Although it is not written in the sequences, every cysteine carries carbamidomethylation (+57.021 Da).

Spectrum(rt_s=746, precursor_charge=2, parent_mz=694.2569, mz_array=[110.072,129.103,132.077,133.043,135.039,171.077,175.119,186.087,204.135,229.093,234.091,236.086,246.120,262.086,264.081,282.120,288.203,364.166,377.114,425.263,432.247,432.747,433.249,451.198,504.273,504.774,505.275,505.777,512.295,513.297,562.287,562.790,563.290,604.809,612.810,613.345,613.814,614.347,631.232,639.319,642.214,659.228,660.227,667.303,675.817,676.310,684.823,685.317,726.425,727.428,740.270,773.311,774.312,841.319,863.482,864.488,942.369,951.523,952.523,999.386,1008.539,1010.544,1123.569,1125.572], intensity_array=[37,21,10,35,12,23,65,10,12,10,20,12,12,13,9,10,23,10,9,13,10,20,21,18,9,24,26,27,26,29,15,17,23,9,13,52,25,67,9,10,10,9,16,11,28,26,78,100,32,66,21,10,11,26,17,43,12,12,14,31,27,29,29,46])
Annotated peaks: 129.103 y1-H2O+ | 133.043 immonium C(cam) | 204.135 y2+ | 229.093 b2+ | 364.166 y3+ | 451.198 y4+ | 740.270 y6+ | 841.319 y7+ | 942.369 y8+ | 999.386 y9+
Interpretation: [+43.0058]-ANCGTTCESCGK
Est. probability: 0.35
Observed mass: 1386.499 Da

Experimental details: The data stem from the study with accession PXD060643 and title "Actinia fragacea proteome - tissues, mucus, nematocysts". Organism of origin: Actinia fragacea. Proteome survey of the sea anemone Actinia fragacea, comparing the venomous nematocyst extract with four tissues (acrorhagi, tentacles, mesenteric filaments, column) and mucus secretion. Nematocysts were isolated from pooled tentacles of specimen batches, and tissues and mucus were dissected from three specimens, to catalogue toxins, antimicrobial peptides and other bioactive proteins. The sample: extract: SDT buffer protein extract, trypsin digest. Proteins were digested with trypsin. Setup: Q Exactive HF, HCD.